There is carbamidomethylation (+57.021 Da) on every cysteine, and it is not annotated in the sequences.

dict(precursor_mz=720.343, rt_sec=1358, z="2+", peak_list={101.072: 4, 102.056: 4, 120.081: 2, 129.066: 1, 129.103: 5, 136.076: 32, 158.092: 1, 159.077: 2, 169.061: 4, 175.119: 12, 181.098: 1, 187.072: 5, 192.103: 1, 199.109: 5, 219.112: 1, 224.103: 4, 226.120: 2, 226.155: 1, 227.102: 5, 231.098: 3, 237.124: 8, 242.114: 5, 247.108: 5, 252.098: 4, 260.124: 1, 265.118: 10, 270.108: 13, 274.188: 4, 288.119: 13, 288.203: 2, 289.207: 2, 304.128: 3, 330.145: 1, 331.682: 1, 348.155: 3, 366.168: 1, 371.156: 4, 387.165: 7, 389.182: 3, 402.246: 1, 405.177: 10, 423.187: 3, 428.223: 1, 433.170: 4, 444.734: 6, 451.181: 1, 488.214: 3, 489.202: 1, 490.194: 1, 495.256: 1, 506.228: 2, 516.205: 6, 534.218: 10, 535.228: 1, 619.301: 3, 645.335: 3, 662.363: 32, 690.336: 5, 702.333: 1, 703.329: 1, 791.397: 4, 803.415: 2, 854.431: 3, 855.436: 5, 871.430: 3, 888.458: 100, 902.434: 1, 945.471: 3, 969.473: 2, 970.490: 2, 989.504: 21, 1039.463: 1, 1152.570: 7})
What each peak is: y1 +R 175.119, y2 +V 274.188, y3 +Q 402.246, y5 +PY 662.363, y7 +PE 888.458, y7(2+) 444.734, y8 +T 989.504, y8(2+) 495.256, y9 +Y 1152.570, b2 +EG 187.072, b3 +T 288.119, b4 +Y 451.181, y1-17 158.092, y5-17 645.335, y7-17 871.430, b2-18 169.061, b3-18 270.108, b4-18 433.170, b5-18 534.218, a1 102.056, a2 159.077, a3 260.124, a4 423.187, TP-18 internal 181.098, TP internal 199.109, PE internal 227.102, TY-28 internal 237.124, TY-18 internal 247.108, TY internal 265.118, TYT-18 internal 348.155, TYT internal 366.168, PYQ internal 389.182, Imm-Q 101.072, Imm-Y 136.076
Assignment: EGTYTPEPYQVR [99%]
Modifications: none
Formula: C64H94N16O22
Protein match: Polyglutamate synthase CapA (MXAN_4905, Q1D2R1)
Protein positions: 264-275
Protein's organism: Myxococcus xanthus

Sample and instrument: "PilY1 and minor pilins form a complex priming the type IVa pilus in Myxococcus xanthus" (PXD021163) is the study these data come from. Derived from Myxococcus xanthus DK 1622. Sample details: strain: DK1622 derivative. For digestion, trypsin was used. Run on Q Exactive.